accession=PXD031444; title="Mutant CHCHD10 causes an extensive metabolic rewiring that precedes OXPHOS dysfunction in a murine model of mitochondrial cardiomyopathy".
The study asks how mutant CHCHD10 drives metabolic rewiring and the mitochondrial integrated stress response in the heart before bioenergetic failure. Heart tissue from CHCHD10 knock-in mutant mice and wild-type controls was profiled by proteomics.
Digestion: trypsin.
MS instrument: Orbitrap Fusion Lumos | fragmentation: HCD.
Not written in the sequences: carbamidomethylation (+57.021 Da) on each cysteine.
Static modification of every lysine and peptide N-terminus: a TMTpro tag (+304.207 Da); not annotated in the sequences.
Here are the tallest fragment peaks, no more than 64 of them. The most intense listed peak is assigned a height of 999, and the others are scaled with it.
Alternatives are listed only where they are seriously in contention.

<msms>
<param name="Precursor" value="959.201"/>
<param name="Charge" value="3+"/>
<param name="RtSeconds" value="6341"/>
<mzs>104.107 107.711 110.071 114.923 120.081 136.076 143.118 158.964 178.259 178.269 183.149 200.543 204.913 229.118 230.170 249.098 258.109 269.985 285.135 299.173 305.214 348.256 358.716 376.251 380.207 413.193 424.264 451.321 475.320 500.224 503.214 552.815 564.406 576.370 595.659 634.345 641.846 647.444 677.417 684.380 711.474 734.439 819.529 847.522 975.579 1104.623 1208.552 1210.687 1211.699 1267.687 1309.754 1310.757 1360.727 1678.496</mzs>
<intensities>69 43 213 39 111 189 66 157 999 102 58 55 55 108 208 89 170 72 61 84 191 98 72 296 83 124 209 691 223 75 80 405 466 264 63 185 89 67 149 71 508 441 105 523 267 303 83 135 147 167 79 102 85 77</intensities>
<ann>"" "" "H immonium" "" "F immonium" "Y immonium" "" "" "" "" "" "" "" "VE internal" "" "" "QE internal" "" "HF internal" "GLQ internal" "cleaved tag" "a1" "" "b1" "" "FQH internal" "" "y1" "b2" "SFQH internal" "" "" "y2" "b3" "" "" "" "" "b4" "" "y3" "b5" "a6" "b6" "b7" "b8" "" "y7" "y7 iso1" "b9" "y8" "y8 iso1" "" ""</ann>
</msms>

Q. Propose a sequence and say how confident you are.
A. AVTTGLQEYVEAVSFQHFIK, firm

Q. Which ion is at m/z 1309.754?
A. The m/z 1309.754 peak is y8, meaning the last 8 residues (VSFQHFIK), charge 1+.

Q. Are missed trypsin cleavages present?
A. Missed sites: 0.

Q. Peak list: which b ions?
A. b1, b2, b3, b4, b5, b6, b7, b8 and b9.

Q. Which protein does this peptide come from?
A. Translin-associated protein X (Tsnax, Q9QZE7), residues 119 to 138.